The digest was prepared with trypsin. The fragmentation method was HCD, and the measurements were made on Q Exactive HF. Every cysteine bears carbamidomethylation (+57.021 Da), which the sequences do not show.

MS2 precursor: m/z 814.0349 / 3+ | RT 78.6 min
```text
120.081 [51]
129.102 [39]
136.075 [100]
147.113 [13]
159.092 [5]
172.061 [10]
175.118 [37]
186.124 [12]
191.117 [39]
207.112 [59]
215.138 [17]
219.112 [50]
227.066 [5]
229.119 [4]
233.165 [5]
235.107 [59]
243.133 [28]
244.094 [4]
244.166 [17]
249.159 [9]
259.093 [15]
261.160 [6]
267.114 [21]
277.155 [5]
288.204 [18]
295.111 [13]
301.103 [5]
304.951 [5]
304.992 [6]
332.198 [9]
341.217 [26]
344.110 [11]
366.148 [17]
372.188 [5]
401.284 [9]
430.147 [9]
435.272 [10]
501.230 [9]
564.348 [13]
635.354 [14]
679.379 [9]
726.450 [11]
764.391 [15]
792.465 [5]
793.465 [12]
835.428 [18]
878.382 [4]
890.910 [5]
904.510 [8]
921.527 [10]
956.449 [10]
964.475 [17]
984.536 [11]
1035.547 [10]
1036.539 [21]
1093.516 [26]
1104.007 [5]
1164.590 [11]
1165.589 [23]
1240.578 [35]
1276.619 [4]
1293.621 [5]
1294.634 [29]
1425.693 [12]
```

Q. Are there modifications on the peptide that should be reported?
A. No.

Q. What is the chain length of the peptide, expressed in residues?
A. 20 residues.

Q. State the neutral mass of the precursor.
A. Using (m/z − 1.00728) × 3, the mass is 2439.083 Da.

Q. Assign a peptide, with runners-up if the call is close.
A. YAMYLEDEGKFEEAEAEFIR (0.99)

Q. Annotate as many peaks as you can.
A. y1 +R (175.118), y2 +I (288.204), y3 +F (435.272), y5 +AE (635.354), y6 +E (764.391), y7 +A (835.428), y8 +E (964.475), y9 +E (1093.516), y10 +F (1240.578), y12 +GK (1425.693), y16^2 (956.449), b2 +YA (235.107), b3 +M (366.148), y15-18^2 (890.910), a2 (207.112), internal-GK (186.124), internal-LE-28 (215.138), internal-FI-28 (233.165), internal-LE (243.133), internal-YL-28 (249.159), internal-EE (259.093), internal-FI (261.160), internal-MY-28 (267.114), internal-YL (277.155), internal-MY (295.111), imm(F) (120.081), imm(Y) (136.075)